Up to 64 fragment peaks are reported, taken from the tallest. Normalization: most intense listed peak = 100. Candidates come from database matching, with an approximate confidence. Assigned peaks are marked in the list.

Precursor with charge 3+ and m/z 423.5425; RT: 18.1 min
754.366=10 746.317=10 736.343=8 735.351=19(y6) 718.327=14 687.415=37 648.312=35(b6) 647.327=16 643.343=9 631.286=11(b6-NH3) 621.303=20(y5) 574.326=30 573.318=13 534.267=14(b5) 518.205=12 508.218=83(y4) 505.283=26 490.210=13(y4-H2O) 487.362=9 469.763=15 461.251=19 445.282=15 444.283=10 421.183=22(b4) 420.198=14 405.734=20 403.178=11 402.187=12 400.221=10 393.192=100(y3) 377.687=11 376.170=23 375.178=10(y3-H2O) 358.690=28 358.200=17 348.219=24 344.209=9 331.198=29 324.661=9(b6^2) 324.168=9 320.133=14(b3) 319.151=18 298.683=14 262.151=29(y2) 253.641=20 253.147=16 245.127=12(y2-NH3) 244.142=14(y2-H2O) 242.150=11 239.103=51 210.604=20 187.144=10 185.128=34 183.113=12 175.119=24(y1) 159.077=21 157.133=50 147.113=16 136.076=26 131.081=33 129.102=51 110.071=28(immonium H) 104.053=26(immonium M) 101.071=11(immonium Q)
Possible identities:
1. [Gln->pyro-Glu]-QAHTLNIDMSR (prob. 0.99)
Molecular formula: C52H85N17O18S
Mass error: +6.1 ppm
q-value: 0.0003
Source protein: Type II secretion system protein E (Amuc_1586, B2ULL9)
Position in protein: 448-458
Observed mass: 1267.606 Da

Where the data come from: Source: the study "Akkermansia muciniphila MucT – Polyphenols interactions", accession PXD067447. The sample was sourced from Akkermansia muciniphila ATCC BAA-835. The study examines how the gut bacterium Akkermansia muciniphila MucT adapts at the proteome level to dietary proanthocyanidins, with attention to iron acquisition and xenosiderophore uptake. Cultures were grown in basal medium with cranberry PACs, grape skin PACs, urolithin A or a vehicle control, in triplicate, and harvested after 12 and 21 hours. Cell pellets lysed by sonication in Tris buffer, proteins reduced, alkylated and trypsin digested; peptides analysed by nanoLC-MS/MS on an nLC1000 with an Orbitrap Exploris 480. Conditions of this sample: strain: MucT (ATCC BAA-835); material: cells; medium: basal medium; treatment: vehicle control; time: 12 h. Proteolysis was carried out with trypsin. Instrument used: Orbitrap Exploris 480. Fragmentation used: HCD.